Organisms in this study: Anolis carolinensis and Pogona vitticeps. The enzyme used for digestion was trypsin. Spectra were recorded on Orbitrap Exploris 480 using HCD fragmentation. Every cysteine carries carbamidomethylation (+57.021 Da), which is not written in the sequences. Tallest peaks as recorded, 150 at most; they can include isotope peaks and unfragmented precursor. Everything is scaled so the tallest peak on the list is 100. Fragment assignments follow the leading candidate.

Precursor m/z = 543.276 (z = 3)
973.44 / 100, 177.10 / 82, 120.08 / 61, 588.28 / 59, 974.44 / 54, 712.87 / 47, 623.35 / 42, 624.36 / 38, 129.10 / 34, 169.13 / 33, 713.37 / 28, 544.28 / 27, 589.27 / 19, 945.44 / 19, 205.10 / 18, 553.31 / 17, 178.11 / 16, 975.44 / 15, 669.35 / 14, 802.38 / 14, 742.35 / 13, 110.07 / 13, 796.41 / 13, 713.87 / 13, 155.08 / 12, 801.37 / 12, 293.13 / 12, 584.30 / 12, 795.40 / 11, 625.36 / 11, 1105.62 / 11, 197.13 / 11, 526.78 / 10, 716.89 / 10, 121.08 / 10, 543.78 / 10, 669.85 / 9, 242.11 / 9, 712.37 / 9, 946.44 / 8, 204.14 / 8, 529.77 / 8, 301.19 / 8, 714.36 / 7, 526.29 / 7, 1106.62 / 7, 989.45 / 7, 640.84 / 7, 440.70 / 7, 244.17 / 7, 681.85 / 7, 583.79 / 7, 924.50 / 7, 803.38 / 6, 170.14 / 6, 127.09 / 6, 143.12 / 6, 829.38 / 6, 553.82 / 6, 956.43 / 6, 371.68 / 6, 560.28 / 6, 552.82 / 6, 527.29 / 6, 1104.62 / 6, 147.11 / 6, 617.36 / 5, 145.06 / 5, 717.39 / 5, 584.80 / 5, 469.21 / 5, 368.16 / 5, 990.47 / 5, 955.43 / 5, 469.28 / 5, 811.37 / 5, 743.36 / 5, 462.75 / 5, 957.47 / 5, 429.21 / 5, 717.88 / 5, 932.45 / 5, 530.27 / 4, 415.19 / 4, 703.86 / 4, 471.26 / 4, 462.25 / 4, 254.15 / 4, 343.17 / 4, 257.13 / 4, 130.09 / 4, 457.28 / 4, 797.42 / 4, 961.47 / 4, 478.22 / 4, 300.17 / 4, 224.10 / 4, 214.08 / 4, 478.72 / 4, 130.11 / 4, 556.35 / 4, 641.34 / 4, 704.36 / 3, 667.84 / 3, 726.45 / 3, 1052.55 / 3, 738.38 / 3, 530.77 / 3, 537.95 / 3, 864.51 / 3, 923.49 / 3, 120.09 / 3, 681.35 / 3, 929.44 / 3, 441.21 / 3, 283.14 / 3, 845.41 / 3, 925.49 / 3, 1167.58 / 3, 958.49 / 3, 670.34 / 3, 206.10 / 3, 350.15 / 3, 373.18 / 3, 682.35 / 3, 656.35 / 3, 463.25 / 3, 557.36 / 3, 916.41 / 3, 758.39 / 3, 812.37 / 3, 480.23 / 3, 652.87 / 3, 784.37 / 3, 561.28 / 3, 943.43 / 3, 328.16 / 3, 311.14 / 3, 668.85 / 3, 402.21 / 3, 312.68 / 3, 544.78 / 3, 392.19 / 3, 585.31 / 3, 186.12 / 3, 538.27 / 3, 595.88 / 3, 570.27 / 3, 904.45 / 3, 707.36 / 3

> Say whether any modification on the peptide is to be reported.
No modification to report.

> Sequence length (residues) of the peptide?
Peptide length = 18 residues.

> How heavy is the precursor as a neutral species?
M = (m/z − 1.00728) × 3 = 1626.806 Da.

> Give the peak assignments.
120.08: F immonium; 121.08: F immonium isotope; 129.10: y1-H2O; 130.09: y1-NH3; 130.11: y1-H2O isotope; 147.11: y1; 177.10: a2; 178.11: a2 isotope; 205.10: b2; 206.10: b2 isotope; 244.17: y2; 283.14: internal-GPAG; 301.19: y3; 373.18: internal-SGLD; 462.25: y10(2+); 462.75: y10(2+) isotope; 463.25: y10(2+) 2nd isotope; 469.28: y5; 526.29: y6; 583.79: y13(2+); 623.35: y7; 703.86: y16-NH3(2+); 704.36: y16-NH3(2+) isotope; 712.37: y16(2+); 738.38: y8; 795.40: y9; 923.49: y10

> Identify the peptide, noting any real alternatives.
GFSGLDGAKGDPGPAGPK [very high]

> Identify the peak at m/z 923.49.
For m/z 923.49, the assignment is y10: the last 10 residues (KGDPGPAGPK), charge 1+.

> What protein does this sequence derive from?
Collagen alpha-1(I) chain isoform X1 (COL1A1, A0A6J0TM70, Pogona vitticeps), residues 259 to 276.